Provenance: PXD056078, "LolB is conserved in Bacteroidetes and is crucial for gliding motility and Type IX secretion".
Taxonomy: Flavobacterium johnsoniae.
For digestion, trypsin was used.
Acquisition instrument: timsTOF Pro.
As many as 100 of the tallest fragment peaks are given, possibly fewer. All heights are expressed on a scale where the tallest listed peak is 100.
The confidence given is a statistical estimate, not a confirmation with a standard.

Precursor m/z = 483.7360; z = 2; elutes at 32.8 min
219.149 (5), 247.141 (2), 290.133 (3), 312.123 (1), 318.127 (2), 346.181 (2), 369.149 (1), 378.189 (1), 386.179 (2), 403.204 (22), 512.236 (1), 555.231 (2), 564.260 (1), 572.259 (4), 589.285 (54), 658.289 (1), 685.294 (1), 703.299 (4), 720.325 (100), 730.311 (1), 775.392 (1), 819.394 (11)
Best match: FVMWGGNR, probability 99%
Mods: none
Bond coverage: 5 of 7
Observed mass: 965.457 Da
Termini: one end was not made by the enzyme
Interpreted peaks: y3 346.181 | y4 403.204 | y5 589.285 | y6 720.325 | y7 819.394 | b2 247.141 | b3 378.189 | b4 564.260 | y4-NH3 386.179 | y5-NH3 572.259 | y6-NH3 703.299 | a2 219.149 | internal-MW-CO 290.133 | internal-MW 318.127